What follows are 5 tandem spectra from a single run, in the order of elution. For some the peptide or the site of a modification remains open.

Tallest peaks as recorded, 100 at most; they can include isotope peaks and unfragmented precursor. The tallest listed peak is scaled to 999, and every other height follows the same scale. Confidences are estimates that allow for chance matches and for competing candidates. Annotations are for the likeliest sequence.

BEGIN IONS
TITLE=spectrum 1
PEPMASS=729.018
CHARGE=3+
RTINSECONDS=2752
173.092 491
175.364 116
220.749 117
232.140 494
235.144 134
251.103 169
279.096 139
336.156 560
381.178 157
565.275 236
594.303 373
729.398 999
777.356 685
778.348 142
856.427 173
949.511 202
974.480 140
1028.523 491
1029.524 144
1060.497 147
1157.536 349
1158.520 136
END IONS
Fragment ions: 232.140 -> y2, 565.275 -> y5, 777.356 -> y7, 1157.536 -> y11, 173.092 -> b2, 336.156 -> b3, 1028.523 -> b10, 381.178 -> internal DPPA, 594.303 -> internal PRPAGD, 1029.524 -> b10 isotope
Match: TAYVPRPAGDPPADPDAFDGR (90%)
Theoretical neutral mass: 2184.0236 Da; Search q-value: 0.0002

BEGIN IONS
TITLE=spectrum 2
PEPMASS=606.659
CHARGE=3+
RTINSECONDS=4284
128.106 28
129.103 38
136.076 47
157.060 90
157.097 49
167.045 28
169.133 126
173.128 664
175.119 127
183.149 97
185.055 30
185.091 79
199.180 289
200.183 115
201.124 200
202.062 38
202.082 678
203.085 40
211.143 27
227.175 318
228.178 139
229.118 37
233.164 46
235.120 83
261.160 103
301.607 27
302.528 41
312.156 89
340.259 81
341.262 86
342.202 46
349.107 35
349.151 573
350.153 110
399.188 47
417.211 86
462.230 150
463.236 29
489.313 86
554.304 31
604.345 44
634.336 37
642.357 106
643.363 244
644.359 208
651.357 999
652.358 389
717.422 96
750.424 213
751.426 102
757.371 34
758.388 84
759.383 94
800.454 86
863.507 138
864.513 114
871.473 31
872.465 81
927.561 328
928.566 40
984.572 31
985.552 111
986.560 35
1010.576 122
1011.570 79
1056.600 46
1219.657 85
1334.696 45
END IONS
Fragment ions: 489.313 -> y4, 604.345 -> y5, 717.422 -> y6, 927.561 -> y8, 1056.600 -> y9, 1219.657 -> y10, 1334.696 -> y11, 201.124 -> b2, 129.103 -> y1-H2O, 173.128 -> a2, 312.156 -> internal PVD, 342.202 -> internal ILD, 399.188 -> internal SPVD, 136.076 -> Imm-Y, 928.566 -> y8 isotope
Match: SLSPVDYEPILDSVRK (50%); or SISPVDYEPILDSVRK (50%)

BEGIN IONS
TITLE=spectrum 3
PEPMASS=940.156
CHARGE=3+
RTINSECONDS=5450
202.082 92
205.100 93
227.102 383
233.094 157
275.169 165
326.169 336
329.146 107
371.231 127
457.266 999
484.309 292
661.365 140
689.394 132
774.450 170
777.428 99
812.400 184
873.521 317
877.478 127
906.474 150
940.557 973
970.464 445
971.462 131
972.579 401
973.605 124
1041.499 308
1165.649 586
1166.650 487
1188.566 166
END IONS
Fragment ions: 275.169 -> y3, 812.400 -> y7, 970.464 -> y9, 1041.499 -> y10, 1188.566 -> y11, 661.365 -> b6, 774.450 -> b7, 873.521 -> b8, 972.579 -> b9, 371.231 -> y4-NH3, 202.082 -> internal GSG, 689.394 -> internal PEHLIV, 971.462 -> y9 isotope
Match: ALPEHLIVVGSGVTGAEFASAYM[+15.9949]NLGAK (90%)
Theoretical neutral mass: 2817.4371 Da; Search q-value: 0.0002

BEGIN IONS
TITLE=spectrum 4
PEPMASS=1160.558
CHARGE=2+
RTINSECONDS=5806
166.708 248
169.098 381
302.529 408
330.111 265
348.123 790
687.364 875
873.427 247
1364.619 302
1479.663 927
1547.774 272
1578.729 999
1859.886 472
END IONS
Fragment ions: 687.364 -> y6, 873.427 -> y8, 1364.619 -> y13, 1479.663 -> y14, 1578.729 -> y15, 1859.886 -> y18, 348.123 -> b3, 330.111 -> b3-H2O, 169.098 -> internal PA
Match: MTDLPAIVDADTGFGEPMNVAR (90%)
Theoretical neutral mass: 2319.0875 Da; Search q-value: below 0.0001; From protein: Methylisocitrate lyase (prpB, A0AAD3ZYM9)

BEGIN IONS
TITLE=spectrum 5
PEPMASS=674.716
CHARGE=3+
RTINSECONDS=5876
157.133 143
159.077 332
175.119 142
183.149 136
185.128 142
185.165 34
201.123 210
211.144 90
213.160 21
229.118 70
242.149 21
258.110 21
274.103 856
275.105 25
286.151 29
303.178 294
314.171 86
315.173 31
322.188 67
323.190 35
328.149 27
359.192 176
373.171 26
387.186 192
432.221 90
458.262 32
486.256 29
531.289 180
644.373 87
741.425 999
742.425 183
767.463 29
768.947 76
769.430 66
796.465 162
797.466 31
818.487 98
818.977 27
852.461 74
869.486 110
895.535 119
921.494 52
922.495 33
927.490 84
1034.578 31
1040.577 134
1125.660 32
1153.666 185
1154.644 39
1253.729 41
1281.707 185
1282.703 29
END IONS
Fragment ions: 175.119 -> y1, 303.178 -> y2, 432.221 -> y3, 531.289 -> y4, 644.373 -> y5, 741.425 -> y6, 869.486 -> y7, 768.947 -> y13++, 818.487 -> y14++, 159.077 -> b2, 274.103 -> b3, 387.186 -> b4, 486.256 -> b5, 927.490 -> b9, 1040.577 -> b10, 1153.666 -> b11, 1281.707 -> b12, 286.151 -> y2-NH3, 852.461 -> y7-NH3, 359.192 -> a4, 458.262 -> a5, 1125.660 -> a11, 1253.729 -> a12, 183.149 -> internal PL-CO, 185.165 -> internal IV-CO, 201.123 -> internal DI-CO, 211.144 -> internal PL, 213.160 -> internal IV, 229.118 -> internal DI, 242.149 -> internal LQ, 258.110 -> internal EQ, 275.105 -> b3 isotope, 742.425 -> y6 isotope, 1282.703 -> b12 isotope
Match: SADIVGIRDLLQPLVEQR (99%)
Theoretical neutral mass: 2021.1269 Da; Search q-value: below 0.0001; From protein: Amino-acid N-acetyltransferase (NMQ05_15685, A0ACD4B4W9)

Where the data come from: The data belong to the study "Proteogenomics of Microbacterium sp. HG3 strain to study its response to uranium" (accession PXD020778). The analysed material came from Microbacterium sp. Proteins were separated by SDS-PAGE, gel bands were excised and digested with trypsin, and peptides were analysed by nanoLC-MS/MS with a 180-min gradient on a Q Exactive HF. Sample details: strain: HG3. The protease used was trypsin. Recorded on Q Exactive HF.